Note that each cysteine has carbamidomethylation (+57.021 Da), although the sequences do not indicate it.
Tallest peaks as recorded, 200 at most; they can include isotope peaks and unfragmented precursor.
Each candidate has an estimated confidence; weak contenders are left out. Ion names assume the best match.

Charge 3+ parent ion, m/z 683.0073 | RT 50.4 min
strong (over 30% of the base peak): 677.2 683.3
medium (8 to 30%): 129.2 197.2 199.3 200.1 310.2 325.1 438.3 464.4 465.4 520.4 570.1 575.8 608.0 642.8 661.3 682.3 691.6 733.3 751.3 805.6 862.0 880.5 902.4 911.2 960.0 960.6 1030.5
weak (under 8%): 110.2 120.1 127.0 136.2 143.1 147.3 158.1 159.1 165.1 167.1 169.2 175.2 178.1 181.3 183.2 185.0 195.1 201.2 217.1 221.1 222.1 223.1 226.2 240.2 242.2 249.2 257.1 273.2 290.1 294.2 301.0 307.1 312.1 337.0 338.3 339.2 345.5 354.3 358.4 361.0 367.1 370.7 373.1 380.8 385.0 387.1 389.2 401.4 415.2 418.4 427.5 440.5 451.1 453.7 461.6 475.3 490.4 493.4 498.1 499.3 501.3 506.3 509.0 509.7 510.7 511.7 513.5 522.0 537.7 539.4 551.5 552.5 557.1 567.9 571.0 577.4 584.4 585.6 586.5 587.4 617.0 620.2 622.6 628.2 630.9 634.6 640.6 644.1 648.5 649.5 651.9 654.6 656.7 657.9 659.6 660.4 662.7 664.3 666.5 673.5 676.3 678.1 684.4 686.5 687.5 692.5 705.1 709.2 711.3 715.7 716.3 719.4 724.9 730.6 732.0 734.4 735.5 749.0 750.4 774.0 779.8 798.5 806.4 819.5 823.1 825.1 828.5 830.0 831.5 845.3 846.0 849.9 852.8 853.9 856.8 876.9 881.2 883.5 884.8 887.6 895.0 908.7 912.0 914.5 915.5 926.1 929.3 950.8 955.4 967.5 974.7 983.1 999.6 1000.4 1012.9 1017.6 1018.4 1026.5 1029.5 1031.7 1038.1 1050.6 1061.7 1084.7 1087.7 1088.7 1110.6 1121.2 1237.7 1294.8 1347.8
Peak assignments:
* 677.2 = precursor-H2O 3+
* 733.3 = y7
* 805.6 = y15 2+
* 862.0 = y16 2+
* 880.5 = y8
* 960.0 = y18 2+
* 911.2 = y17 2+
* 464.4 = y4
* 608.0 = y17 3+
* 438.3 = b4
* 691.6 = y13 2+
* 1030.5 = b10
* 325.1 = b3
* 749.0 = y14 2+
* 226.2 = b2
* 584.4 = b11 2+
* 676.3 = y6
* 734.4 = y7 isotope
* 666.5 = b6
* 657.9 = b12 2+
* 175.2 = y1
* 640.6 = y18 3+
* 686.5 = b13 2+
* 120.1 = imm. F
* 551.5 = b5
* 1031.7 = b10 isotope
Ranked matches:
1. KPVLIDSGYGHFGPDTMGR [0.99]
Mods: none | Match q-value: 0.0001 | Residues the ladder does not order: S7-G10, P14-D15, T16-G18

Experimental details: Sample organism: Methylorubrum extorquens PA1. Recorded for this sample: strain: PA1; material: bacterial cells. enzyme=trypsin. Acquisition details: instrument Orbitrap Fusion, fragmentation HCD. Fragment m/z values are accurate only to about 0.5.